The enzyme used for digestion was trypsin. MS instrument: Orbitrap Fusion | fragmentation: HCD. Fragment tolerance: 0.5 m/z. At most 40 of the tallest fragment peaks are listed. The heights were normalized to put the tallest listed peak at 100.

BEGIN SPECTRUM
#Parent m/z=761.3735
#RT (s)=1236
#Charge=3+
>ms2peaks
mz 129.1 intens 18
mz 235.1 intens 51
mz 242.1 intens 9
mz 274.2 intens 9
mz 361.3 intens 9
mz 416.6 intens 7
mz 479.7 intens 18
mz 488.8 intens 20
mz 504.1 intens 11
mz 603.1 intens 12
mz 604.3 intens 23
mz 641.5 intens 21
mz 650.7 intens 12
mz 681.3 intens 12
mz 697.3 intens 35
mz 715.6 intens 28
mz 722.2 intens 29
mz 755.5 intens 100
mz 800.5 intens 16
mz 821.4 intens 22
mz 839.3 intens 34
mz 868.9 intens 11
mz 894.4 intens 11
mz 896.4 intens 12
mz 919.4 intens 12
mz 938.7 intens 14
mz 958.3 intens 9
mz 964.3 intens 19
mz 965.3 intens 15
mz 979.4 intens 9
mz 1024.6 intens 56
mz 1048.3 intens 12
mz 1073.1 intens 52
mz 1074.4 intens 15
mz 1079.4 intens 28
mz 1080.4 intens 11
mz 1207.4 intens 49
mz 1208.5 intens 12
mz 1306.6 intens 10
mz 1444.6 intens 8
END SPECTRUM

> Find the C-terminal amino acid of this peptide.
Arginine, R.

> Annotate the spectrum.
* 235.1 = b2
* 488.8 = b9++
* 604.3 = y11++
* 650.7 = b12-H2O++
* 755.5 = parent-H2O+++
* 821.4 = y15++ or b8-H2O
* 839.3 = b8
* 958.3 = b9-H2O
* 964.3 = y9
* 1024.6 = y19++
* 1073.1 = y20++
* 1079.4 = y10
* 1080.4 = y10 isotope
* 1207.4 = y11
* 1208.5 = y11 isotope
* 1306.6 = y12

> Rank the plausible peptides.
HPGSFDVVHVKDANGNNFATR - almost certain

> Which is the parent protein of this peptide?
Small ribosomal subunit protein eS4 (rps4, P49401), residues 201 to 221 (shared; other genes: 1).

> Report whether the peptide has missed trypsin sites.
Number missed: 1, directly after K11.